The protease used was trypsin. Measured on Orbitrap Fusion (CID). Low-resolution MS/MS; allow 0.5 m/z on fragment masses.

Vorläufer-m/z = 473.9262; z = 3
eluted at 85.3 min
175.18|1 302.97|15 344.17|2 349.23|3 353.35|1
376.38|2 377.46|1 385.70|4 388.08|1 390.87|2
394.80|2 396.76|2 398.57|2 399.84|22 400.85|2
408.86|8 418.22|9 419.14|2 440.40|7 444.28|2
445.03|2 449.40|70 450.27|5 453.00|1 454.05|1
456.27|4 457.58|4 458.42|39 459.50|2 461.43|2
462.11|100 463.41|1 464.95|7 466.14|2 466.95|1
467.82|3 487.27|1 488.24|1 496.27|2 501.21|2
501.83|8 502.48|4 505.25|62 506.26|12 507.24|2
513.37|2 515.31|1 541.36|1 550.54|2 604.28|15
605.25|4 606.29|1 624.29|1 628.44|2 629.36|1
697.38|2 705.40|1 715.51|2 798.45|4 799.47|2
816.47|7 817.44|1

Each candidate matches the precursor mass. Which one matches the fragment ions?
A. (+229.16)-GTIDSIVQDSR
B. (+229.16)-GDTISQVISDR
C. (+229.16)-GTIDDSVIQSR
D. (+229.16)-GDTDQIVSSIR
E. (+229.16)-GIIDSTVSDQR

E fits best. b and y ion matches: 8 for A, 3 for B, 3 for C, 3 for D and 14 for E.

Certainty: very high
Ion assignments: {"y_5^2+": 302.97, "b_5-H2O^2+": 349.23, "b_6-H2O^2+": 399.84, "b_6^2+": 408.86, "y_3": 418.22, "y_3 M+1": 419.14, "b_7-H2O^2+": 449.40, "b_7^2+": 458.42, "b_8^2+ or y_9-H2O^2+": 501.83, "y_4": 505.25, "y_4 M+1": 506.26, "y_5": 604.28, "y_5 M+1": 605.25, "b_4": 628.44, "b_4 M+1": 629.36, "b_5-H2O": 697.38, "b_5": 715.51, "b_6-H2O": 798.45, "b_6-H2O M+1": 799.47, "b_6": 816.47, "b_6 M+1": 817.44}